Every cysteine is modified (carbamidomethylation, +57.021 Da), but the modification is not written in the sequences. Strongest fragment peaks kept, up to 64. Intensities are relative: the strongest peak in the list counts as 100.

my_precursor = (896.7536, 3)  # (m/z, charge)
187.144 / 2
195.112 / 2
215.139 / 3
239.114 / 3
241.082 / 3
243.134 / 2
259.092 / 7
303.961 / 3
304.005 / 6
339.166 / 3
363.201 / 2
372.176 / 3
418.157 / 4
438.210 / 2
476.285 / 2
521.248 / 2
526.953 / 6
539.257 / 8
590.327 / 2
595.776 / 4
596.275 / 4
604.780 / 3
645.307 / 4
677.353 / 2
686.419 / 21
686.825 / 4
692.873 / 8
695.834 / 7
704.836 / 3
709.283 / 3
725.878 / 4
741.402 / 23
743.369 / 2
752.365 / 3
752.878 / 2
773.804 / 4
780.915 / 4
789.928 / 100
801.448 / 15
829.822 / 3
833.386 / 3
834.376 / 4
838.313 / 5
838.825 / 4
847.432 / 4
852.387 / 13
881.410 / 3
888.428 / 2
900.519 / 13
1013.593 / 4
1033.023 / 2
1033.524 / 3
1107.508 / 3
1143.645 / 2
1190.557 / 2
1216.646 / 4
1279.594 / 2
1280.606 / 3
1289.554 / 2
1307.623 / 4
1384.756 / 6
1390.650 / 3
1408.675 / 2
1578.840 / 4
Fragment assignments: y4 at 476.29, y6 +PL at 686.42, y7 +D at 801.45, y8 +V at 900.52, y9 +L at 1013.59, b5 at 418.16, b13++ at 709.28, b14++ +E at 773.80, b15-NH3++ at 829.82
Likeliest peptide: TGSGDPKEEEEEEEELVDPLTTVR (0.90)
Formula: C111H178N28O49
Calculated mass: 2687.2297 Da
Share of listed intensity explained: 18%
Bonds covered: 8 of 23
From protein: Cytochrome b-c1 complex subunit 6, mitochondrial (UQCRH, P00126)
Protein positions: 11-34
Protein's organism: Bos taurus
Measured neutral mass: 2687.239 Da
Termini: one end was not made by the enzyme
Residues the ladder does not order: T1-D5, P6-E13, P19-L20, T21-R24

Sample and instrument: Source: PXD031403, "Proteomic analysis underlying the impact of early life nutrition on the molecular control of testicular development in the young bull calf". The sample was prepared from Bos taurus. Experimental condition: material: testes parenchyma. Cleaved with trypsin. Recorded with HCD fragmentation (instrument: Q Exactive).